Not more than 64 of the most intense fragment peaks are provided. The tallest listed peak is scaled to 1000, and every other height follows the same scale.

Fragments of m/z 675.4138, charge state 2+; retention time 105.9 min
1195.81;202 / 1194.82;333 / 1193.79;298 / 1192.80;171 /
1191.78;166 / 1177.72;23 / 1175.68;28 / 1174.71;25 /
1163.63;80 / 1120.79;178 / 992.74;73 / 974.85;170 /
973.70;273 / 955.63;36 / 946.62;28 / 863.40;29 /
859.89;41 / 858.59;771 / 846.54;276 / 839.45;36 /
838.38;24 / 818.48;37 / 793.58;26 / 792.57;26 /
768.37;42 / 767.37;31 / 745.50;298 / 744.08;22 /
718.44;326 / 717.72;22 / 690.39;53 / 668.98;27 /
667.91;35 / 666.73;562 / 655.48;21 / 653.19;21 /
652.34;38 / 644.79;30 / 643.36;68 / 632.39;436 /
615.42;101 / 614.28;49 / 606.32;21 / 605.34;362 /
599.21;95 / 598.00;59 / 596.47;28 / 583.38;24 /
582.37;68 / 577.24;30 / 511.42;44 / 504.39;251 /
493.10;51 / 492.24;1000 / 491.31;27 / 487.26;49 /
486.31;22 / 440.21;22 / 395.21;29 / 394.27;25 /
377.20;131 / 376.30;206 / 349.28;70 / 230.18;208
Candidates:
1. [TMT6plex]-FDLIQQK[TMT6plex] [0.99]
Monoisotopic mass: 1348.8120 Da
Bond coverage: 6 of 6
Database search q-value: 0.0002
Protein: ABM domain-containing protein (PAPYR_4513, A0ABQ8URU5)
Position in protein: 45-51
Precursor neutral mass: 1348.813 Da
Residues the ladder does not order: none
Ion assignments:
a1 349.28
y1 376.30
y2-H2O 486.31
b2 492.24
b2 M+1 493.10
y2 504.39
b3 605.34
b3 M+1 606.32
y3-NH3 615.42
y3 632.39
p-H2O²⁺ 666.73
b4 718.44
y4 745.50
a5 818.48
b5 846.54
y5 858.59
a6 946.62
y6-H2O 955.63
y6 973.70
y6 M+1 974.85

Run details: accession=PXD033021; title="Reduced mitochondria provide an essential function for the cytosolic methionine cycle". Material from Paratrimastix pyriformis was analysed. Recorded for this sample: material: cells; tmt channels: differential centrifugation subcellular fractions (LOPIT). Enzyme: trypsin. How were the spectra acquired? On Orbitrap Fusion, using CID. MS2 resolution: low (0.5 m/z tolerance).